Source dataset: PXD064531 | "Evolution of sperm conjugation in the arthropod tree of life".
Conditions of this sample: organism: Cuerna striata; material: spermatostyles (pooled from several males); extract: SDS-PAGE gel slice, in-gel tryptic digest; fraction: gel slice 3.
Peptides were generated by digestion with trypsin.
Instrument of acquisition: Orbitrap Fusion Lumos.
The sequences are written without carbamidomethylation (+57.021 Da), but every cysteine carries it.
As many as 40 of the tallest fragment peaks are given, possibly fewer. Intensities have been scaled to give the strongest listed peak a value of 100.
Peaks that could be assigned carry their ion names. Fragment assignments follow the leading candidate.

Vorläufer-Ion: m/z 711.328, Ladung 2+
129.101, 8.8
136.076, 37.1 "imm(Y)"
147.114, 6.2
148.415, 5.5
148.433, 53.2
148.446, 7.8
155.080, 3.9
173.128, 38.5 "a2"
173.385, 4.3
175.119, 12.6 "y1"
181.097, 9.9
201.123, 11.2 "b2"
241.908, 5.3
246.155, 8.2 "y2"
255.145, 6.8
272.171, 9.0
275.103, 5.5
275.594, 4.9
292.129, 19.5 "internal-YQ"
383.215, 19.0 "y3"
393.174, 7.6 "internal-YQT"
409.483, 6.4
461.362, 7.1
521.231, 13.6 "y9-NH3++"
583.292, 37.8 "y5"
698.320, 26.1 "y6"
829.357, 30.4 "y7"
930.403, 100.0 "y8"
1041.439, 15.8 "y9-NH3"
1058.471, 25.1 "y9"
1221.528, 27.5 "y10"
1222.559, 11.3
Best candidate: SIYQTMDAEHAR [0.99]
Modifications: none; Theoretical neutral mass: 1420.6405 Da; Explained intensity: 73%; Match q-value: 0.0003; Observed mass: 1420.641 Da; Residues the ladder does not order: S1-I2, A8-E9